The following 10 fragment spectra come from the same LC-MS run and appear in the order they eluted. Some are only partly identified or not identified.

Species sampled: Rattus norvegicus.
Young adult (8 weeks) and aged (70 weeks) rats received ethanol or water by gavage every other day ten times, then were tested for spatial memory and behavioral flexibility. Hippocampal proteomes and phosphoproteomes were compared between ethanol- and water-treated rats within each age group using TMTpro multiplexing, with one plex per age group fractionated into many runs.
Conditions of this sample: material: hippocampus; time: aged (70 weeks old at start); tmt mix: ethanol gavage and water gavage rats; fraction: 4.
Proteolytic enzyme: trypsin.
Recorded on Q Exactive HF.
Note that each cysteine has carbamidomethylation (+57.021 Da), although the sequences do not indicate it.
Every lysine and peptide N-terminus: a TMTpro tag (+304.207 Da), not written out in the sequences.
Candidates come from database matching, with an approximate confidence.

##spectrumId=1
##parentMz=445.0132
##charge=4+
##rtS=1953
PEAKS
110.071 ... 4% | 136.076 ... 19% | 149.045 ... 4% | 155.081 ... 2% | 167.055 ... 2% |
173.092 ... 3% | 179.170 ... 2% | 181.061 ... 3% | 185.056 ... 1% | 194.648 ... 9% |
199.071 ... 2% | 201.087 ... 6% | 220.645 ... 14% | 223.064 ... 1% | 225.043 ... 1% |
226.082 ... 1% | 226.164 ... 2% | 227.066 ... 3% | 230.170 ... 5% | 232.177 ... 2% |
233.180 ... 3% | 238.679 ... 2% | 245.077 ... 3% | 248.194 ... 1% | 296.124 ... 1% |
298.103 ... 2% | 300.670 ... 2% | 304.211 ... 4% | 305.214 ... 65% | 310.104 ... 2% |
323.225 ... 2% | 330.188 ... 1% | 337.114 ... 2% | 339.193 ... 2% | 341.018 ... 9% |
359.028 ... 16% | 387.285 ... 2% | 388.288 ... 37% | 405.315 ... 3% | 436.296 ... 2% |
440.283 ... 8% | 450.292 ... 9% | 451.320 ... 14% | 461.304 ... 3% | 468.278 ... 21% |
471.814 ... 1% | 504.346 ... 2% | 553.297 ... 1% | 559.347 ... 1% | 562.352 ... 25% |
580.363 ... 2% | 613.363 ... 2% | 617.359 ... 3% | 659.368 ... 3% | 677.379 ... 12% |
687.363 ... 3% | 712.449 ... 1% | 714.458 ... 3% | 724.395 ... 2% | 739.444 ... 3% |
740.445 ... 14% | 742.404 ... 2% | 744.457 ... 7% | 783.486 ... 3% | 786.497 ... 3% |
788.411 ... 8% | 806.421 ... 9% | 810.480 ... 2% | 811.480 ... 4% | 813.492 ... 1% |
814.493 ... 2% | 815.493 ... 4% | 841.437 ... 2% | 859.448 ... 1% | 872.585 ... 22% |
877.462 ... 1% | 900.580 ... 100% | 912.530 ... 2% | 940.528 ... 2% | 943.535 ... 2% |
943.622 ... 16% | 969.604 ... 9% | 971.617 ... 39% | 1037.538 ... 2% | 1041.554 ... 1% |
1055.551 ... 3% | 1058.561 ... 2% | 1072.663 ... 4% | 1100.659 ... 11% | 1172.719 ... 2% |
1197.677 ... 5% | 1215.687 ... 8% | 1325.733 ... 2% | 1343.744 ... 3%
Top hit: YKAED[Dehydrated]EK (65%); or YKAEDE[Dehydrated]K (25%)
Too few site-determining ions to place the modification firmly.
Observed mass: 1776.024 Da
Annotated peaks for the leading candidate: {"imm. Y": 136.076, "internal-AE-CO": 173.092, "internal-ED[Dehydrated]-CO": 199.071, "internal-AE": 201.087, "y1++": 226.164, "internal-ED[Dehydrated]": 227.066, "internal-AED[Dehydrated]": 298.103, "intact tag": 305.214, "y3-H2O++": 330.188, "y3++": 339.193, "a1+": 440.283, "y1+": 451.320, "b1+": 468.278, "internal-KA": 504.346, "y2-H2O+": 562.352, "y2+": 580.363, "y3-H2O+": 659.368, "y3+": 677.379, "y4-H2O+": 788.411, "y4+": 806.421, "y5-H2O+": 859.448, "a2+": 872.585, "y5+": 877.462, "b2+": 900.580, "a3+": 943.622, "b3+": 971.617, "a4+": 1072.663, "b4+": 1100.659, "b5+": 1197.677}

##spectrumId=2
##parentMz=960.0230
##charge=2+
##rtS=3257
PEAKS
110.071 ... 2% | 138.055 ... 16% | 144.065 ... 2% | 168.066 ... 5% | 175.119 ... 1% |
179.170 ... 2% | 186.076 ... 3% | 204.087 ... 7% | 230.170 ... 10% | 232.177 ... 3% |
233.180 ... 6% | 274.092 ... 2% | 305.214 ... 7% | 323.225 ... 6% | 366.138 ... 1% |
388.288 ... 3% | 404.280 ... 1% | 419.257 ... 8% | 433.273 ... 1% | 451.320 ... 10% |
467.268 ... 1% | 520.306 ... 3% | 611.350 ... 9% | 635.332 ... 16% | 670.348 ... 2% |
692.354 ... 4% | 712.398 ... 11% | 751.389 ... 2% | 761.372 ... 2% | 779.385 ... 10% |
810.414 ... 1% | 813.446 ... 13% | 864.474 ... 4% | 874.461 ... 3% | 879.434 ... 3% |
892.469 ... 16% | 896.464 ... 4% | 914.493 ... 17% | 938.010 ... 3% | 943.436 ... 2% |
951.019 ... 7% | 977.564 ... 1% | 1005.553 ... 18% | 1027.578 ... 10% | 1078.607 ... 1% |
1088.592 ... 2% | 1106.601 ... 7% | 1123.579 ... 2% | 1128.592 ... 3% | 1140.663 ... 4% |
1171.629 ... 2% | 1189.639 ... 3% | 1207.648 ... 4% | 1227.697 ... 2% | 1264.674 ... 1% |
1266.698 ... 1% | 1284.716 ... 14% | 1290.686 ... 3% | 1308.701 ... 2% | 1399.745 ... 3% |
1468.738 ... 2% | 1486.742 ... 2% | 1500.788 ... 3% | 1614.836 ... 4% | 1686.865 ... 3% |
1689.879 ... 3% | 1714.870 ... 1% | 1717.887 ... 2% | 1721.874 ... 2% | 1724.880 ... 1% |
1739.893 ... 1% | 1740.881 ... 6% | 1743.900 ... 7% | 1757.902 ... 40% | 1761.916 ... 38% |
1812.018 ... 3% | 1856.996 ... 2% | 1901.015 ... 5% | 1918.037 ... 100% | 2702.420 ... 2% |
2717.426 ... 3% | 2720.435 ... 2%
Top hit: NTDGSLLTTTCK (99%)
PTMs: only the fixed ones
Molecular formula: C68[13C]14H141N17[15N]4O28S
Protein match: Coronin (Coro2b, F1LMV9)
Organism: Rattus norvegicus
Observed mass: 1918.031 Da
Annotated peaks: {"intact tag": 305.214, "b1+": 419.257, "y1+": 451.320, "b2+": 520.306, "y2+": 611.350, "b3+": 635.332, "b4+": 692.354, "y3+": 712.398, "a5+": 751.389, "b5-H2O+": 761.372, "b5+": 779.385, "y4+": 813.446, "a6+": 864.474, "b6-H2O+": 874.461, "b6+": 892.469, "y5+": 914.493, "parent-H2O++": 951.019, "a7+": 977.564, "b7+": 1005.553, "y6+": 1027.578, "a8+": 1078.607, "b8-H2O+": 1088.592, "b8+": 1106.601, "y7+": 1140.663, "b9-H2O+": 1189.639, "b9+": 1207.648, "y8+": 1227.697, "y9-H2O+": 1266.698, "y9+": 1284.716, "b10-H2O+": 1290.686, "b10+": 1308.701, "y10+": 1399.745, "b11+": 1468.738, "y11+": 1500.788}

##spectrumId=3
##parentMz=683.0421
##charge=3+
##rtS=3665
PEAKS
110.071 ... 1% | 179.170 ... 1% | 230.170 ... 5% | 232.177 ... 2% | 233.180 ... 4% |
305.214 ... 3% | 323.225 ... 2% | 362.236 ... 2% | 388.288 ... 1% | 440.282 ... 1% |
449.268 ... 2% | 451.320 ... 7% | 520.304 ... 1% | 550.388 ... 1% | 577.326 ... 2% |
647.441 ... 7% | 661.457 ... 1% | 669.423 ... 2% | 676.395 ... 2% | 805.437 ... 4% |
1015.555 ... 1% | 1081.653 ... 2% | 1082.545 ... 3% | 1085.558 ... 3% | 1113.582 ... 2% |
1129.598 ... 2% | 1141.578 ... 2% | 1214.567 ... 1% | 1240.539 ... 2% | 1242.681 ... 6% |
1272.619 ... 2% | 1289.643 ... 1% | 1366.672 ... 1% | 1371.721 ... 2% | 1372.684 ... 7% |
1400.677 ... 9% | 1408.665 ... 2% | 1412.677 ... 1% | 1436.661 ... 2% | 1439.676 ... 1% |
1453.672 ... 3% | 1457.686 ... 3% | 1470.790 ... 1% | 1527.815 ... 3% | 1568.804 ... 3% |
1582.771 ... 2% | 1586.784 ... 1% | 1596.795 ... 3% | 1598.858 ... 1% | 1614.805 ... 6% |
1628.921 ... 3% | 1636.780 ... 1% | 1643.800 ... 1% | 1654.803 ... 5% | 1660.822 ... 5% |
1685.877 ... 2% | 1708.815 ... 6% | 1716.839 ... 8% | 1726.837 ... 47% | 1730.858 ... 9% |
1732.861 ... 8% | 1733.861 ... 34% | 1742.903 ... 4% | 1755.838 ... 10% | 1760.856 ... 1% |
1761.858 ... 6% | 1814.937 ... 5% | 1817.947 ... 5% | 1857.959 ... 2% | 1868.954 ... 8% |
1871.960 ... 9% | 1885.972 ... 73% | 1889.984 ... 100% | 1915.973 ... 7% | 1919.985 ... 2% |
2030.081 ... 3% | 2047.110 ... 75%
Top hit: no confident match
Observed mass: 2046.104 Da

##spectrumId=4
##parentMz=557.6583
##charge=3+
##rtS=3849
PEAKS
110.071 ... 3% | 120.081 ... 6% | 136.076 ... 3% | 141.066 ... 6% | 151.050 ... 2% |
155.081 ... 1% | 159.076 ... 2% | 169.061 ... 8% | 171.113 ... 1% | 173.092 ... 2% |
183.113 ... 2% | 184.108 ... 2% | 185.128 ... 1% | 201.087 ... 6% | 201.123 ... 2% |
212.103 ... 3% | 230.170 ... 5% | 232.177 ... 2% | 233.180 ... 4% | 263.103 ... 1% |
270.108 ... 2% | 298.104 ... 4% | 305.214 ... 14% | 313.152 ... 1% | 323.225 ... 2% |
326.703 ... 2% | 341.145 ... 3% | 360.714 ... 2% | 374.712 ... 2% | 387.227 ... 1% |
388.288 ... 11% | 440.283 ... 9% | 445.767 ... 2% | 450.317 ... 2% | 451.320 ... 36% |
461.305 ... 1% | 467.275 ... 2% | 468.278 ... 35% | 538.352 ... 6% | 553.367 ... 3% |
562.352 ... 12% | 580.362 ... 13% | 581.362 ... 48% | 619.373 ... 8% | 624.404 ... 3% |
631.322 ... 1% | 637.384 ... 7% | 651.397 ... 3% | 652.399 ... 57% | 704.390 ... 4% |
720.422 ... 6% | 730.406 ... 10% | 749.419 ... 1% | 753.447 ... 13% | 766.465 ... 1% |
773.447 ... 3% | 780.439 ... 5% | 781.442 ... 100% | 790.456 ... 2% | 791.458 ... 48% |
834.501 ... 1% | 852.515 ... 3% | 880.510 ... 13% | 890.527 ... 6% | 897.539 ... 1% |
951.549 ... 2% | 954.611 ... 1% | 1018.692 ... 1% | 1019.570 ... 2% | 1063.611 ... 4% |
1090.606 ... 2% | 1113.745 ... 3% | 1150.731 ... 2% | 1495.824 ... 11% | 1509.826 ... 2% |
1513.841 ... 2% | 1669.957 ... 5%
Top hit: no confident match
Observed mass: 1669.953 Da

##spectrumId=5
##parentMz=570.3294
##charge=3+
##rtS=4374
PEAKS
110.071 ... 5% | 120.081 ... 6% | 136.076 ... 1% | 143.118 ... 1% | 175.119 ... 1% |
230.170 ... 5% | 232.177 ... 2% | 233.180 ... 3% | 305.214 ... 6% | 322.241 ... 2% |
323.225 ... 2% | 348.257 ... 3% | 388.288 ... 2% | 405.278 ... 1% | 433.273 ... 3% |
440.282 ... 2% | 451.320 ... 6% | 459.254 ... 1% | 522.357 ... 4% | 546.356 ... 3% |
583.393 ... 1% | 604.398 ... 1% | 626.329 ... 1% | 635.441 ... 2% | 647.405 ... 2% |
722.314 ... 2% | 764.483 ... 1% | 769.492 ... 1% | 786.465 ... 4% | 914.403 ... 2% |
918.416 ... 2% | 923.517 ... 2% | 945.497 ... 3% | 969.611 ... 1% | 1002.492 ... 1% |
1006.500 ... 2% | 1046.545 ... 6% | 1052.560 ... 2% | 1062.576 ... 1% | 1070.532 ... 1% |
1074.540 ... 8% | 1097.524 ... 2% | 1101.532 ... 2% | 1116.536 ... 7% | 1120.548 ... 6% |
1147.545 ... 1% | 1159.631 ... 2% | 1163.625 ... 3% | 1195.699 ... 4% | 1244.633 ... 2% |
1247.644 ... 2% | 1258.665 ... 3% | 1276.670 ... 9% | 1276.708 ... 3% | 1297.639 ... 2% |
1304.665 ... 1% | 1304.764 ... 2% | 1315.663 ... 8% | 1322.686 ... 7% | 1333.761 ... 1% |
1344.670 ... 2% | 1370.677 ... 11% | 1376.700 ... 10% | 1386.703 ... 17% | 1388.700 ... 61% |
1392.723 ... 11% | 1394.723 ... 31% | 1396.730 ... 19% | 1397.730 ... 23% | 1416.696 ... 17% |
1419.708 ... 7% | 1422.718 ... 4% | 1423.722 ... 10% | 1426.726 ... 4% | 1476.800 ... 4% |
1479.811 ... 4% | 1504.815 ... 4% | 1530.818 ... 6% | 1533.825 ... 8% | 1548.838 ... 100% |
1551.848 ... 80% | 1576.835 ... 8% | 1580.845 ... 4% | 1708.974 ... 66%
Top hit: QLTFEEIAK plus a sodium ion in place of a proton (+21.982 Da), site not determined (40%)
Observed mass: 1707.966 Da
Annotated peaks: {"imm. F": 120.081, "intact tag": 305.214, "a1+": 405.278, "b1+": 433.273, "y1+": 451.320, "y2+": 522.357, "b2+": 546.356, "y3+": 635.441, "b3+": 647.405, "y4+": 786.465, "b5+": 923.517, "a6+": 1046.545, "y6+": 1062.576, "b6+": 1074.540, "y7+": 1163.625, "b8+": 1258.665, "y8+": 1276.708, "parent+": 1708.974}

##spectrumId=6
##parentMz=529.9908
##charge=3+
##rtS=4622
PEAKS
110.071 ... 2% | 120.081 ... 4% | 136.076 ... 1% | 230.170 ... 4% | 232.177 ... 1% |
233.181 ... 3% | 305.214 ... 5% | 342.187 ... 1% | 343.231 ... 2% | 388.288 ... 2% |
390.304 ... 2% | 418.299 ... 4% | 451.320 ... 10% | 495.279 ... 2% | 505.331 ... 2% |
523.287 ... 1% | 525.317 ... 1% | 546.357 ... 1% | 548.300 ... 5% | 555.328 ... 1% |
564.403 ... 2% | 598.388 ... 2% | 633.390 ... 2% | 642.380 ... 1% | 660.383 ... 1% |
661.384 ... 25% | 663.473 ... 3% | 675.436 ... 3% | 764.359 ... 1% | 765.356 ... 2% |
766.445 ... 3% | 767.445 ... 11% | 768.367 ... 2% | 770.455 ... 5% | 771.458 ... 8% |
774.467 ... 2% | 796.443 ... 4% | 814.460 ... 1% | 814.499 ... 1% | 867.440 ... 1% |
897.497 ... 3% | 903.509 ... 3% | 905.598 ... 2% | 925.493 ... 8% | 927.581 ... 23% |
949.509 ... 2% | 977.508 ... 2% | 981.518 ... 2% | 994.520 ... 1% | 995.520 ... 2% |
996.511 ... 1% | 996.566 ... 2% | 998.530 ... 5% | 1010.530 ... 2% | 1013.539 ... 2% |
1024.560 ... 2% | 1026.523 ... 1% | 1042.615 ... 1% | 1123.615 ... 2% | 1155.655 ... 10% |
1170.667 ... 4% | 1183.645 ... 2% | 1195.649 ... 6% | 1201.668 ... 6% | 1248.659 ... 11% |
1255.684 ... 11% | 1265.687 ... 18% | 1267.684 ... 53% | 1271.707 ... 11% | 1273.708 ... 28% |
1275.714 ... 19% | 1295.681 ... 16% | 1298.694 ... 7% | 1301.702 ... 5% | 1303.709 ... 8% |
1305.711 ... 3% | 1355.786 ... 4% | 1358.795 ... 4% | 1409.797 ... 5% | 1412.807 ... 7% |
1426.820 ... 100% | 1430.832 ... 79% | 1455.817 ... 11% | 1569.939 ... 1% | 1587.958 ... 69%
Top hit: IQDIEVLK plus a sodium ion in place of a proton (+21.982 Da), site not determined (40%)
Observed mass: 1586.951 Da
Annotated peaks: {"intact tag": 305.214, "a1+": 390.304, "b1+": 418.299, "y1+": 451.320, "b2+": 546.357, "y2+": 564.403, "a3+": 633.390, "b3+": 661.384, "y3+": 663.473, "b4+": 774.467, "y4+": 814.499, "a5+": 897.497, "b5+": 925.493, "y5+": 927.581, "a6+": 996.566, "b6+": 1024.560, "y6+": 1042.615, "y7+": 1170.667, "parent+": 1587.958}

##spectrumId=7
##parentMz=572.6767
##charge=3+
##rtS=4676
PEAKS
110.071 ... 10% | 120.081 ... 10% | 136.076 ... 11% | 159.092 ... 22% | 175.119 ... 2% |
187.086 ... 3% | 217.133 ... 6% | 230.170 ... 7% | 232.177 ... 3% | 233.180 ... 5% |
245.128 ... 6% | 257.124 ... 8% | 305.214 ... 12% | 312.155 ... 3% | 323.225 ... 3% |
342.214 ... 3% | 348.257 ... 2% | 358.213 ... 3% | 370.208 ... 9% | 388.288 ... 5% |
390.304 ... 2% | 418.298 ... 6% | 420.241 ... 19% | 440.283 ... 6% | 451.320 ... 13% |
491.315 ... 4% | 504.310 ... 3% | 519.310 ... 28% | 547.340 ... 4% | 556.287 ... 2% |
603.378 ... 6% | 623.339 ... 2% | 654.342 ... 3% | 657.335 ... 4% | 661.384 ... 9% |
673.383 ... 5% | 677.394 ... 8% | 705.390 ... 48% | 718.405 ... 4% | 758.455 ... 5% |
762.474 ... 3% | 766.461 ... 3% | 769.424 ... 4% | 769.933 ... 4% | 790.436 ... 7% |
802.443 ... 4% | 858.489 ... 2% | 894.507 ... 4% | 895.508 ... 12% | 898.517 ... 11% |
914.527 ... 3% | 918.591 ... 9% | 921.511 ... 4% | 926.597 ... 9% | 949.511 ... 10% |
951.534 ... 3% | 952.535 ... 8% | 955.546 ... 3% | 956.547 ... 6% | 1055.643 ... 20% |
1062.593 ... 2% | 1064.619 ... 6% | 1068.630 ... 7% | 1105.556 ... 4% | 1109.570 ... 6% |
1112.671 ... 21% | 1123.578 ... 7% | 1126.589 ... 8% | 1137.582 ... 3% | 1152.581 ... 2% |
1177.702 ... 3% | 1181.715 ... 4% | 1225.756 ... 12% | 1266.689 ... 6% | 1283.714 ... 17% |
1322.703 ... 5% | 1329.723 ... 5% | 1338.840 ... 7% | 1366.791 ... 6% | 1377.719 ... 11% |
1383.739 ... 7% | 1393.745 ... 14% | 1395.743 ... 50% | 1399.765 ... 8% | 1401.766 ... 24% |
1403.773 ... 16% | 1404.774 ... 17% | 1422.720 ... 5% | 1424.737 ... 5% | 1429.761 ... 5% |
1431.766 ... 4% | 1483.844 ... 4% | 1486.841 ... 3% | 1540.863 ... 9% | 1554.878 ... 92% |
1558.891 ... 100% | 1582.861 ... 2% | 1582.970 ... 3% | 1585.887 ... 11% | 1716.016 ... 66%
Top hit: no peptide assigned
Observed mass: 1715.008 Da

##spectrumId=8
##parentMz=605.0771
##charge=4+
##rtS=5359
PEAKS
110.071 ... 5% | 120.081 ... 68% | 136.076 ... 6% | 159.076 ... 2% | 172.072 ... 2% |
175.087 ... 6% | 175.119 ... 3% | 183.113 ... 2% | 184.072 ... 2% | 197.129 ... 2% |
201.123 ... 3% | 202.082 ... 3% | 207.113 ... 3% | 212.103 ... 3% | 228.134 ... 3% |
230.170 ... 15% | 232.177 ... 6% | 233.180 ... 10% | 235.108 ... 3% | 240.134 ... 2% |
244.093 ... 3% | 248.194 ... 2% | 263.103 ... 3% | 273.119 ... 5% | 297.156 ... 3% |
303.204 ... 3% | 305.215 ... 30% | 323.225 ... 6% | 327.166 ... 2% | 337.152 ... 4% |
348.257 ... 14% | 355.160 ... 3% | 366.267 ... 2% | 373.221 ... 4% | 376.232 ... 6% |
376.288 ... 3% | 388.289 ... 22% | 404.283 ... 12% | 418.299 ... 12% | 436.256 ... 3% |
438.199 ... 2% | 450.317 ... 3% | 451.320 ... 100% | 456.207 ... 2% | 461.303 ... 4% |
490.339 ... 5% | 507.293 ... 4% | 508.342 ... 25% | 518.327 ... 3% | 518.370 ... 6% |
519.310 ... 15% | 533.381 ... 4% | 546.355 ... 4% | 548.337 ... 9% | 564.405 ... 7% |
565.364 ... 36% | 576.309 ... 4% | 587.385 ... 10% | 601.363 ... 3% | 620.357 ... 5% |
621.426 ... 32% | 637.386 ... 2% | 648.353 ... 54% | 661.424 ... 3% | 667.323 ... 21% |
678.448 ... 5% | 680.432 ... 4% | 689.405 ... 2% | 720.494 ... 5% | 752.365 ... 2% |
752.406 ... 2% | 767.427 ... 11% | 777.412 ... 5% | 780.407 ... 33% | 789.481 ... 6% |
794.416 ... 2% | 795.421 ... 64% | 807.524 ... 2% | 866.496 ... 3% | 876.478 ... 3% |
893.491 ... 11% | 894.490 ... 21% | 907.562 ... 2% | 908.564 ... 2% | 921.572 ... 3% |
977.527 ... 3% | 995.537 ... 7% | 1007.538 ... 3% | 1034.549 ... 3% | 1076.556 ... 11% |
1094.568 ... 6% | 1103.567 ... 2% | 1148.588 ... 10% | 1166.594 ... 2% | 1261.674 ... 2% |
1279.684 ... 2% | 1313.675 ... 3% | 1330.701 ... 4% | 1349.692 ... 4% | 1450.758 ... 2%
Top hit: VDEFVTGNLSFDQ[Ammonia-loss]INK (55%); or VDEFVTGN[Ammonia-loss]LSFDQINK (10%)
Too few site-determining ions to place the modification firmly.
Observed mass: 2416.279 Da
Annotated peaks for the leading candidate: {"imm. F": 120.081, "internal-TG": 159.076, "internal-GN": 172.072, "internal-VT-H2O": 183.113, "internal-VT": 201.123, "internal-SF-CO": 207.113, "internal-NL": 228.134, "internal-SF": 235.108, "internal-FD": 263.103, "internal-TGN": 273.119, "intact tag": 305.215, "a1+": 376.288, "b1+": 404.283, "y1+": 451.320, "b2+": 519.310, "y2-NH3+": 548.337, "y2+": 565.364, "a3+": 620.357, "b3+": 648.353, "y3-NH3+": 661.424, "y3+": 678.448, "a4+": 767.427, "b4-H2O+": 777.412, "y4+": 789.481, "b4+": 795.421, "a5+": 866.496, "b5-H2O+": 876.478, "b5+": 894.490, "b6-H2O+": 977.527, "b6+": 995.537, "b7-H2O+": 1034.549, "b8-H2O+": 1148.588, "b8+": 1166.594, "b9-H2O+": 1261.674, "b9+": 1279.684, "b10-NH3+": 1349.692}

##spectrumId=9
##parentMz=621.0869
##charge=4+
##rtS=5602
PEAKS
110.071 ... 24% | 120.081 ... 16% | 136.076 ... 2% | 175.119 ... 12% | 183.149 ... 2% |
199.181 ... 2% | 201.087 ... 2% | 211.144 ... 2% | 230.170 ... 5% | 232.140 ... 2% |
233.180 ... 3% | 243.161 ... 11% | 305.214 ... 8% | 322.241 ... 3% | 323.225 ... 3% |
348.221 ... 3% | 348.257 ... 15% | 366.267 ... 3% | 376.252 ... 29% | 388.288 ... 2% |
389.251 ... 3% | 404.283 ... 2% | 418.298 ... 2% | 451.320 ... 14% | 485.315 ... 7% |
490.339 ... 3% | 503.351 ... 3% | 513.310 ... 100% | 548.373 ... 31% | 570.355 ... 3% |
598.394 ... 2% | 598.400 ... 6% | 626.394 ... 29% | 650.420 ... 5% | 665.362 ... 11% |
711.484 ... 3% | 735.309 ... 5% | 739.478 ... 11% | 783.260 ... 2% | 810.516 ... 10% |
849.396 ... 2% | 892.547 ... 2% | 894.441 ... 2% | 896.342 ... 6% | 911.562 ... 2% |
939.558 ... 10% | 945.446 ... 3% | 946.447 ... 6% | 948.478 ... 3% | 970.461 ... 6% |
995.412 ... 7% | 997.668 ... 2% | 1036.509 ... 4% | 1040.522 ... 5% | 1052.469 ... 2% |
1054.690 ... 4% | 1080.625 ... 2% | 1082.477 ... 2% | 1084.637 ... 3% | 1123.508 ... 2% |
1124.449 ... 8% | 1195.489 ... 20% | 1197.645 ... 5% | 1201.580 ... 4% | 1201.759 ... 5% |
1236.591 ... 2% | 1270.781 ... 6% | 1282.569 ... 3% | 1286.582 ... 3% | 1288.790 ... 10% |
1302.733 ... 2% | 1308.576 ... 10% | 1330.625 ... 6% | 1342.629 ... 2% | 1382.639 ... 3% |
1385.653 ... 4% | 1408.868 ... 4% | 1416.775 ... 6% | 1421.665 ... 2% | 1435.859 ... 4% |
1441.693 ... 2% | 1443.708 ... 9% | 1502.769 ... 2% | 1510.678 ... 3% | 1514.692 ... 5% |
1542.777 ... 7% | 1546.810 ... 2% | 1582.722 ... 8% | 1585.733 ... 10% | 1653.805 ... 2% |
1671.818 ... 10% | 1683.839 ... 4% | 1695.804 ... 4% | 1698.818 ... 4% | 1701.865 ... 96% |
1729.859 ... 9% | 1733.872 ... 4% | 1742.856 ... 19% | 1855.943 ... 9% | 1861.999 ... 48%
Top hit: AHLLAEVIENLECDPK and a sodium ion in place of a proton (+21.982 Da), position not fixed by the fragments (90%)
Protein match: m7GpppX diphosphatase (Dcps, Q8K4F7)
Organism: Rattus norvegicus
Observed mass: 2480.318 Da
Annotated peaks: {"imm. H": 110.071, "internal-AE": 201.087, "intact tag": 305.214, "a1+": 348.257, "b1+": 376.252, "y1+": 451.320, "a2+": 485.315, "b2+": 513.310, "y2+": 548.373, "a3+": 598.400, "b3+": 626.394, "a4+": 711.484, "b4+": 739.478, "b5+": 810.516, "a6+": 911.562, "b6+": 939.558, "b9+": 1302.733, "y8+": 1330.625, "b10+": 1416.775, "y9+": 1443.708, "y10+": 1542.777, "y11-H2O+": 1653.805, "y11+": 1671.818, "y12+": 1742.856, "y13+": 1855.943}

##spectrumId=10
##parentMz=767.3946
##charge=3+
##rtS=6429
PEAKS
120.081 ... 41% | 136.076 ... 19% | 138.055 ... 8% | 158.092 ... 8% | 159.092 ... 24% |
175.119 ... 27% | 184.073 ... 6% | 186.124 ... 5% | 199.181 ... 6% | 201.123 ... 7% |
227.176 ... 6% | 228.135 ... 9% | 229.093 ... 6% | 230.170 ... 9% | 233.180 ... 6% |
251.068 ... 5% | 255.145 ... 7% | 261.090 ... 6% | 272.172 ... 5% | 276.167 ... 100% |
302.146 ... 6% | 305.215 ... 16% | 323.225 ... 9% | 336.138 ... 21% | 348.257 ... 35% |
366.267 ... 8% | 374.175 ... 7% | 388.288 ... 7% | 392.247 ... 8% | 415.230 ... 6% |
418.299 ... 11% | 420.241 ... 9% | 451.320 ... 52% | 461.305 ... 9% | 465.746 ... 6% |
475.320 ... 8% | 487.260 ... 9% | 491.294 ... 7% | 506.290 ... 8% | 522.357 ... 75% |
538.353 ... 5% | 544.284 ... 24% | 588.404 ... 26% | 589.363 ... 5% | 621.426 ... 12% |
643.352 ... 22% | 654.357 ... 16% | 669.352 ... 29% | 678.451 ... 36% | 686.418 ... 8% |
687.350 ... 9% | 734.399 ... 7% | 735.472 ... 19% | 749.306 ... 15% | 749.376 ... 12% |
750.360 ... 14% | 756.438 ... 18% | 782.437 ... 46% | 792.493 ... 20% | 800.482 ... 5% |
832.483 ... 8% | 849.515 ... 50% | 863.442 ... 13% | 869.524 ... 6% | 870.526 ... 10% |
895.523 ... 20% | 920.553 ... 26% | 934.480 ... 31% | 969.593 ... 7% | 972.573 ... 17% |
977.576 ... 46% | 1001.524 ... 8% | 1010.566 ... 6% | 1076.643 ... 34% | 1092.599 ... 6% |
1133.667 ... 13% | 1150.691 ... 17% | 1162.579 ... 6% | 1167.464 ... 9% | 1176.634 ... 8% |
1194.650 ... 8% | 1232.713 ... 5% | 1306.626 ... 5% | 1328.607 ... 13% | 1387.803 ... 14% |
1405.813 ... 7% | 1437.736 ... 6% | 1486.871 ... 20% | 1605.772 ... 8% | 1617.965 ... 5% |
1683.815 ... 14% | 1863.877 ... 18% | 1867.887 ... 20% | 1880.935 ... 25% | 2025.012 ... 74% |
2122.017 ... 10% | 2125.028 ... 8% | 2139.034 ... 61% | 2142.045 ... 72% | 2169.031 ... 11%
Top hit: DSLNEAWADLLELLDTR + a sodium ion in place of a proton (+21.982 Da) (site open) (90%)
Protein match: Spectrin beta chain, non-erythrocytic 2 (Sptbn2, Q9QWN8)
Organism: Rattus norvegicus
Observed mass: 2299.162 Da
Annotated peaks: {"y1-NH3+": 158.092, "imm. W": 159.092, "y1+": 175.119, "y2+": 276.167, "intact tag": 305.215, "a1+": 392.247, "b1+": 420.241, "b4+": 734.399, "b5+": 863.442, "b6+": 934.480, "y8+": 972.573, "b9+": 1328.607, "y12+": 1437.736, "b12+": 1683.815, "y16+": 1880.935, "b15+": 2025.012}